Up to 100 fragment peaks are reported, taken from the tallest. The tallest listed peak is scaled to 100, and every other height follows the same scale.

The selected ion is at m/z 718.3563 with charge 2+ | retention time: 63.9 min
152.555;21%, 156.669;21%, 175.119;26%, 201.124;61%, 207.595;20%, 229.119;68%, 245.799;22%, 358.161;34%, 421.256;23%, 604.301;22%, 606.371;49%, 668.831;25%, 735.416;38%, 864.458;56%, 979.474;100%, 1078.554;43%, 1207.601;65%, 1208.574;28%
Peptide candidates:
1. VEEVDEEGKFVR: very strong
Chemical formula: C62H98N16O23 | Calculated monoisotopic mass: 1434.6991 Da | Mass error: -0.7 ppm | Intensity explained: 67% | Termini: one end was not made by the enzyme | Residues whose order the peaks leave open: V1-E2, V4-D5, G8-K9, F10-V11
Fragment ions: 175.119 -> y1 | 421.256 -> y3 | 606.371 -> y5 | 735.416 -> y6 | 864.458 -> y7 | 1078.554 -> y9 | 1207.601 -> y10 | 604.301 -> y10^2 | 229.119 -> b2 | 358.161 -> b3 | 201.124 -> a2

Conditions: The material is from Mus musculus. The sample was digested using trypsin. The measurements used Orbitrap Exploris 480 as the mass spectrometer and HCD for fragmentation.